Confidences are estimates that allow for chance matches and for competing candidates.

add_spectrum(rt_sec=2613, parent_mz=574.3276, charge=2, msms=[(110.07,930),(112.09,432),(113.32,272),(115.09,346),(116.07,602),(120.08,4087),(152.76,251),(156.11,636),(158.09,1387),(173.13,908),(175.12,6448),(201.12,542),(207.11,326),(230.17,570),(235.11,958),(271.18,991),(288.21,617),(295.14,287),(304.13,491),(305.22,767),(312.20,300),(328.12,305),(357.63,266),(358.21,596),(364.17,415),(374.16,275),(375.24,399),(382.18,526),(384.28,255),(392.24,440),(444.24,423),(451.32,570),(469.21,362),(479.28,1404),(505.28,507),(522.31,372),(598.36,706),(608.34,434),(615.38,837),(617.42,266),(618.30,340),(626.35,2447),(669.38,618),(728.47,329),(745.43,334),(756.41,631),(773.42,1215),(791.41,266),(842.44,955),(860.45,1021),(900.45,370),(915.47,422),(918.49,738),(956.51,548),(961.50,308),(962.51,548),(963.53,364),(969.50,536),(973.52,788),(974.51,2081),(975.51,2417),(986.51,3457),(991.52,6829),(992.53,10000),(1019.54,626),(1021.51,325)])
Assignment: [+304.2071]-SSFFSLR - near certain
Elemental formula: C47[13C]7H83N11[15N]2O14
Precursor mass error: +4.2 ppm
Share of listed intensity explained: 41%
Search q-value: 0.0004
Measured neutral mass: 1146.641 Da
Order not fixed by the main ion series: none
Peak assignments:
| m/z | ion |
|---|---|
| 112.09 | Imm-R-17 |
| 120.08 | Imm-F |
| 158.09 | y1-17 |
| 175.12 | y1 |
| 271.18 | y2-17 |
| 288.21 | y2 |
| 305.22 | intact tag |
| 358.21 | y3-17 |
| 364.17 | internal SFF-18 |
| 375.24 | y3 |
| 382.18 | internal SFF |
| 392.24 | b1 |
| 469.21 | internal SFFS |
| 479.28 | b2 |
| 505.28 | y4-17 |
| 522.31 | y4 |
| 598.36 | a3 |
| 608.34 | b3-18 |
| 626.35 | b3 |
| 669.38 | y5 |
| 756.41 | y6 |
| 773.42 | b4 |
| 842.44 | b5-18 |
| 860.45 | b5 |
| 973.52 | b6 |

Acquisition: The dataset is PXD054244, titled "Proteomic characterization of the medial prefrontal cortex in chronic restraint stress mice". The sample comes from Mus musculus. Sample conditions: material: medial prefrontal cortex. Enzymatic digestion was performed using trypsin. MS instrument: Orbitrap Fusion Lumos.